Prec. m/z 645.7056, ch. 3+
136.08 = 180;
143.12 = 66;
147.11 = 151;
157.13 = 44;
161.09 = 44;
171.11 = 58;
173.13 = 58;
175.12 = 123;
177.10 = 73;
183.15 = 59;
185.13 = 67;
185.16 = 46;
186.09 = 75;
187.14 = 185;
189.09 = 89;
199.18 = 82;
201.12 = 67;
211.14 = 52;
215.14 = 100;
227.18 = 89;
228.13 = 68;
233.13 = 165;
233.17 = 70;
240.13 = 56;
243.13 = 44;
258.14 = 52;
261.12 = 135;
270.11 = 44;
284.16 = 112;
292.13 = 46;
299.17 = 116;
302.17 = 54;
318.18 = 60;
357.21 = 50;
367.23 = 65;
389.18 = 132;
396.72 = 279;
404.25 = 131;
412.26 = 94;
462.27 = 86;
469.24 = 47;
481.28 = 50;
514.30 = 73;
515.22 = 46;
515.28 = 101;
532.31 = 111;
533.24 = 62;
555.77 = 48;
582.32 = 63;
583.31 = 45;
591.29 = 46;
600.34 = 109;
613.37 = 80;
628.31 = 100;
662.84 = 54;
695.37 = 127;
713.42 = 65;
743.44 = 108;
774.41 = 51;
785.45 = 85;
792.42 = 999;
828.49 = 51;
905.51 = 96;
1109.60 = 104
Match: TSLINALLGFLPYQGSIK [0.99]
PTMs: none
Calculated monoisotopic mass: 1934.0877 Da
Error: +3.8 ppm
Cleavages seen: 11 of 17
Source protein: Transport ATP-binding protein CydD (cydD, B6ENM8)
Protein positions: 390-407
Precursor neutral mass: 1934.095 Da
Residues the ladder does not order: T1-S2, I4-A6, G9-F10, G15-I17
Peak labels: 136.08 immonium Y; 143.12 internal LG-CO; 147.11 y1; 157.13 internal AL-CO; 161.09 a2; 171.11 internal LG; 173.13 internal SL-CO; 183.15 internal LP-CO; 185.13 internal AL; 186.09 internal NA; 189.09 b2; 199.18 internal LI-CO; 201.12 internal SL; 211.14 internal LP; 227.18 internal LI; 228.13 internal IN; 233.13 internal PY-CO; 258.14 y5-NH3++; 261.12 internal PY; 284.16 b3-H2O; 292.13 internal YQ; 299.17 internal INA; 302.17 b3; 318.18 internal LGF; 389.18 internal PYQ; 396.72 y7++; 404.25 y4; 412.26 internal LINA; 514.30 y5-H2O; 515.28 y5-NH3; 532.31 y5; 533.24 internal PYQGS; 582.32 b6-H2O; 583.31 b6-NH3; 600.34 b6; 695.37 y6; 713.42 b7; 774.41 y7-H2O; 792.42 y7; 905.51 y8; 1109.60 y10

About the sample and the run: The sample analysed here came from Aliivibrio salmonicida LFI1238. Sample conditions: strain: LFI1238; medium: minimal medium with 1% beta-chitin as sole carbon source; time: mid-exponential phase. The protease used was trypsin. Instrument = Q Exactive; fragmentation = HCD.